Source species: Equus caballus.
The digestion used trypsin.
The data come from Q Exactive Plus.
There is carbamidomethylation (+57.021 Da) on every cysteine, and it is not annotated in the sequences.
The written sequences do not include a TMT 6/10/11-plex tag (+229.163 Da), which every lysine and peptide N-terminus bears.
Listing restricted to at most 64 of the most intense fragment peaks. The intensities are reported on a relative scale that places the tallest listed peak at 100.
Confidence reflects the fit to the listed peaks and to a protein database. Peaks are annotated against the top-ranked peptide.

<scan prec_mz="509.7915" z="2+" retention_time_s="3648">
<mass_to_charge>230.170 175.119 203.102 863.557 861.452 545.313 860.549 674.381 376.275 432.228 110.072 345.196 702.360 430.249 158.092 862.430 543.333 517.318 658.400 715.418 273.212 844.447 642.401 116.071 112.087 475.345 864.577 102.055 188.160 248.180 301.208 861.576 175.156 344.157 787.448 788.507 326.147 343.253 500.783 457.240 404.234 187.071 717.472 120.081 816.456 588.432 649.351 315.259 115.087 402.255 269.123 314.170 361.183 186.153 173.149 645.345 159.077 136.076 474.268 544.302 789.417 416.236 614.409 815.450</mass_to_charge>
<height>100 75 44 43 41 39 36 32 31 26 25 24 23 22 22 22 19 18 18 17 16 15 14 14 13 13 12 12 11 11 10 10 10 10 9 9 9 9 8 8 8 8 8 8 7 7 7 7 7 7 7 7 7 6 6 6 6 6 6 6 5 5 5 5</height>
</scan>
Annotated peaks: immonium E (102.055), immonium R-NH3 (112.087), y1-NH3 (158.092), y1 (175.119), whole tag (230.170), y3-NH3 (344.157), b1 (345.196), y3 (361.183), a2 (404.234), b2 (432.228), y4-NH3 (457.240), y4 (474.268), prec-H2O²⁺ (500.783), a3 (517.318), b3 (545.313), b4 (658.400), y6 (674.381), b5 (715.418)
Sequences that fit:
#1 DSILGER	tentative
#2 DSLLGER	tentative
Leucine and isoleucine cannot be told apart here.
Measured neutral mass: 1017.568 Da